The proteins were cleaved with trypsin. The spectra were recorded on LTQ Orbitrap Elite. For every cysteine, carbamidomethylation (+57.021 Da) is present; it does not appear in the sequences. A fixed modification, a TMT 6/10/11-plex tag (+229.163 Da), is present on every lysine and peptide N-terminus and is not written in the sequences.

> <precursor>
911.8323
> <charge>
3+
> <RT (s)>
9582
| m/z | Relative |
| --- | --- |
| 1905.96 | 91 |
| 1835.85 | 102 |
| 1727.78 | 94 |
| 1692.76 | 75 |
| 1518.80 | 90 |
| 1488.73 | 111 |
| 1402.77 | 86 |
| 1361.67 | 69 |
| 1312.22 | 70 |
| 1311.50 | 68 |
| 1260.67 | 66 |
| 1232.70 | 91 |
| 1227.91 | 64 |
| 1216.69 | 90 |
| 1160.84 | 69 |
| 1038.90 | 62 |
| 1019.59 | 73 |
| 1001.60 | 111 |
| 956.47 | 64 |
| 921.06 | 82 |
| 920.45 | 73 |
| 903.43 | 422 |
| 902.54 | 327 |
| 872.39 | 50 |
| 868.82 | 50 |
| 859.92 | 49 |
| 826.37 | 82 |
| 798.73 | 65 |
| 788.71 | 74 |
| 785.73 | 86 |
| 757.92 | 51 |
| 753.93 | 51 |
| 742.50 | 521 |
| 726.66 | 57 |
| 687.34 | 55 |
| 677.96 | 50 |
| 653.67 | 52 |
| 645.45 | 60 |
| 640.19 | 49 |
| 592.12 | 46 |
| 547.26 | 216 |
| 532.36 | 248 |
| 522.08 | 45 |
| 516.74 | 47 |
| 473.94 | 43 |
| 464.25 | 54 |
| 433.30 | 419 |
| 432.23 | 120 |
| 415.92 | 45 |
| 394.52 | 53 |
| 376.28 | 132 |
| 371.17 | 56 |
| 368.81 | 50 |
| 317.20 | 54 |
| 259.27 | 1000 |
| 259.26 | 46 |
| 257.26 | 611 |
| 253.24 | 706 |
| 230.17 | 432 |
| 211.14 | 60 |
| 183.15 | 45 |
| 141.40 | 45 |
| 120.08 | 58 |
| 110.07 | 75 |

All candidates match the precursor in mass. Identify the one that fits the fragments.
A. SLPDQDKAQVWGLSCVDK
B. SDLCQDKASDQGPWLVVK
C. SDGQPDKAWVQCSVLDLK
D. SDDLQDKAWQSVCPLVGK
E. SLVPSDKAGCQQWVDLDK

Answer: D (SDDLQDKAWQSVCPLVGK). The matched b and y ions number 2 for A, 3 for B, 3 for C, 14 for D and 3 for E.

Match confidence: firm
Ions assigned: y1 at 376.28, y2 at 433.30, y3 at 532.36, y4 at 645.45, y5 at 742.50, y6 at 902.54, y7 at 1001.60, y9 at 1216.69, y10 at 1402.77, b1 at 317.20, b2 at 432.23, b3 at 547.26, b6 at 903.43, b7 at 1260.67, internal CPL at 371.17, cleaved tag at 230.17